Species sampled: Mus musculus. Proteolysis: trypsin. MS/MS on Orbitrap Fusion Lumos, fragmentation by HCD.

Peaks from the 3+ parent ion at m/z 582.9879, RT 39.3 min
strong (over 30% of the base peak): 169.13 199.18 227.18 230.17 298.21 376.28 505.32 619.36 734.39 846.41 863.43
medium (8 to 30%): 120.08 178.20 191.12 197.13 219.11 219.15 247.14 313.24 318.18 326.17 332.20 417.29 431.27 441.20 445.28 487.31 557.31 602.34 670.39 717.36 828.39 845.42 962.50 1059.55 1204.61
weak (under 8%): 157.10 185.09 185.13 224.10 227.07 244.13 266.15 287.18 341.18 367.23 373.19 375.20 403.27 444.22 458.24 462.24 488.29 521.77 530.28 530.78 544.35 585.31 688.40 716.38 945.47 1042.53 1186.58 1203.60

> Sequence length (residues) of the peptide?
It contains 14 residues.

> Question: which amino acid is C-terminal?
K (lysine).

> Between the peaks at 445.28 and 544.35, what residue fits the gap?
The gap is 99.07, which matches valine (V), residue mass 99.07.

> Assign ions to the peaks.
120.08 F immonium | 157.10 int. VG | 169.13 int. PV-CO | 185.09 int. SP | 185.13 int. IA | 191.12 int. AF-CO | 197.13 int. PV | 199.18 a2 | 219.11 int. AF | 219.15 int. FV-CO | 227.18 b2 | 230.17 cleaved tag | 244.13 int. VGS | 247.14 int. FV | 298.21 b3 | 318.18 int. AFV | 326.17 int. PVE | 332.20 int. IAF | 341.18 int. VGSP | 375.20 int. AFVG | 376.28 y1 | 417.29 a4 | 431.27 int. IAFV | 441.20 int. PVED | 445.28 b4 | 487.31 y2-H2O | 488.29 y2-NH3 | 505.32 y2 | 521.77 y7-NH3²⁺ | 530.28 y7²⁺ | 530.78 y7²⁺+i | 544.35 b5 | 602.34 y3-NH3 | 619.36 y3 | 670.39 b7-H2O | 688.40 b7 | 716.38 y4-H2O | 717.36 y4-NH3 | 734.39 y4 | 845.42 y5-H2O | 846.41 y5-NH3 | 863.43 y5 | 945.47 y6-NH3 | 962.50 y6 | 1042.53 y7-NH3 | 1059.55 y7 | 1186.58 y9-NH3 | 1203.60 y9 | 1204.61 y9+i

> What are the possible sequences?
IIAFVGSPVEDNEK(tmt)
Chance of being right: 0.99

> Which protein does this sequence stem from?
26S proteasome non-ATPase regulatory subunit 4 (Psmd4, O35226), residues 109 to 122.

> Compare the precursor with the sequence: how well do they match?
Theoretical m/z 582.9874; mass error +0.9 ppm.

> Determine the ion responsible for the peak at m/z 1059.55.
Ion: y7. m/z: 1059.55. Corresponds to the last 7 residues (PVEDNEK), charge 1+.

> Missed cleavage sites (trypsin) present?
None were missed.